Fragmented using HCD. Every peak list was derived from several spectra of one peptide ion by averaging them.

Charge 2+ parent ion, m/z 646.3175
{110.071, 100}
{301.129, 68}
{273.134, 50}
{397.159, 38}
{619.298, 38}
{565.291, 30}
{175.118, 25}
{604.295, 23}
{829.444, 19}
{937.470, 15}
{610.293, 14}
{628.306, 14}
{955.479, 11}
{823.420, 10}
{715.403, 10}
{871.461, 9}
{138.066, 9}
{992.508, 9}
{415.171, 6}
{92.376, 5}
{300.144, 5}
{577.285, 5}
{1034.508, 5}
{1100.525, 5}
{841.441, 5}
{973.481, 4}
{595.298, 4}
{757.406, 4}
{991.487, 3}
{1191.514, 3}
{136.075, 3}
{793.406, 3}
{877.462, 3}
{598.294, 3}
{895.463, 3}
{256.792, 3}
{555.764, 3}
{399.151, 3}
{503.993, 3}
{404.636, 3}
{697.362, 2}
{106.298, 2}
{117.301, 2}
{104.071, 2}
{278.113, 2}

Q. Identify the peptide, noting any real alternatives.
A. HYNPSLK[+162.0528]DR
How sure: confident
Alternative assignments: none

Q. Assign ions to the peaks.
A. 175.118: y(1), 877.462: y(6), 301.129: b(2), 415.171: b(3), 973.481: y(7)-H2O, 397.159: b(3)-H2O, 273.134: a(2), 278.113: int YN, 110.071: immonium H, 136.075: immonium Y

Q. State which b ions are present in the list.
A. b2 and b3.

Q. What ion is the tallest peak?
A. The signal at m/z 110.071 corresponds to immonium H, namely the immonium ion of histidine.

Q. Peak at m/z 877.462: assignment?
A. m/z 877.462 is assigned as y(6), that is, the last 6 residues (PSLKDR), charge 1+.

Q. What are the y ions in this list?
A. y1 and y6.